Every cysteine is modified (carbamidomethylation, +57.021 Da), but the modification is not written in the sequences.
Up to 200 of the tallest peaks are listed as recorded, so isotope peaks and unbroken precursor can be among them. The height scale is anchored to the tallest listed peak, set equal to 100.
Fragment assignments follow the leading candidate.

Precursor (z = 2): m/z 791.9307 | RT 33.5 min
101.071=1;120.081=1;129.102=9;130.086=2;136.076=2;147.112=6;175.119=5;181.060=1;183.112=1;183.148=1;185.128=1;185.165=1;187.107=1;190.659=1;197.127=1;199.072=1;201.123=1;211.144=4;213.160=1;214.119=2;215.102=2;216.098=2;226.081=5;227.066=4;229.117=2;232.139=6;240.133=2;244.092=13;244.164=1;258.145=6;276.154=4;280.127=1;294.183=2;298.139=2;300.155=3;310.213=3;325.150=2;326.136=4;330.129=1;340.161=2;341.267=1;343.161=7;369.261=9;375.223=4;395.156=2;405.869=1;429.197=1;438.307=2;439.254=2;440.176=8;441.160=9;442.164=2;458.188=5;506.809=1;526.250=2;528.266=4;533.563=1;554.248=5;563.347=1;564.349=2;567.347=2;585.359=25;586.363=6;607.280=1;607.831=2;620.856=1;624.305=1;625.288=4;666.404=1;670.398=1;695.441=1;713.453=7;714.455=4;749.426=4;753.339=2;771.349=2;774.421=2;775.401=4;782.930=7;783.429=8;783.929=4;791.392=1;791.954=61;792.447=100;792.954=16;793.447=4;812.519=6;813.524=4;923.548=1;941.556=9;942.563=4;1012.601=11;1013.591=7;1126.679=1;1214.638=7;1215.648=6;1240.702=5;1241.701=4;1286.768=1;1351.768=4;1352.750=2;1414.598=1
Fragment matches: 147.112 -> y1, 276.154 -> y2, 375.223 -> y3, 585.359 -> y5, 713.453 -> y6, 812.519 -> y7, 941.556 -> y8, 1012.601 -> y9, 506.809 -> y9++, 563.347 -> y10++, 1240.702 -> y11, 620.856 -> y11++, 670.398 -> y12++, 244.092 -> b2, 343.161 -> b3, 458.188 -> b4, 771.349 -> b7, 129.102 -> y1-H2O, 130.086 -> y1-NH3, 258.145 -> y2-H2O, 567.347 -> y5-H2O, 695.441 -> y6-H2O, 923.548 -> y8-H2O, 226.081 -> b2-H2O, 227.066 -> b2-NH3, 325.150 -> b3-H2O, 326.136 -> b3-NH3, 440.176 -> b4-H2O, 441.160 -> b4-NH3, 554.248 -> b5-NH3, 753.339 -> b7-H2O, 101.071 -> a1, 216.098 -> a2, 782.930 -> parent-H2O++, 783.429 -> parent-NH3++, 183.148 -> internal-PL-CO, 185.128 -> internal-LA, 185.165 -> internal-LV-CO, 187.107 -> internal-DV-CO, 201.123 -> internal-DL-CO, 211.144 -> internal-PL, 213.160 -> internal-LV, 215.102 -> internal-DV, 229.117 -> internal-DL, 300.155 -> internal-DLA, 310.213 -> internal-PLV, 330.129 -> internal-DVD, 429.197 -> internal-DLAE, 438.307 -> internal-VKPL, 439.254 -> internal-PLVE, 442.164 -> b4-NH3 iso1, 586.363 -> y5 iso1, 714.455 -> y6 iso1, 783.929 -> parent-NH3++ iso1, 813.524 -> y7 iso1, 942.563 -> y8 iso1, 1241.701 -> y11 iso1
Putative peptide: QDVDLAEVKPLVEK (90%)
Formula: C70H119N17O24
Monoisotopic mass: 1581.8614 Da
Error: -9.2 ppm
Bonds covered: 11 of 13
Protein's organism: Homo sapiens
Measured neutral mass: 1581.847 Da
Residues whose order the peaks leave open: Q1-D2, P10-L11

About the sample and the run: Taxon: Homo sapiens. Recorded for this sample: run type: fraction series; strain: HCCLM3; material: cells; health: hepatocellular carcinoma; method: Q Exactive, data-dependent LC-MS/MS. Method used for fragmentation: HCD.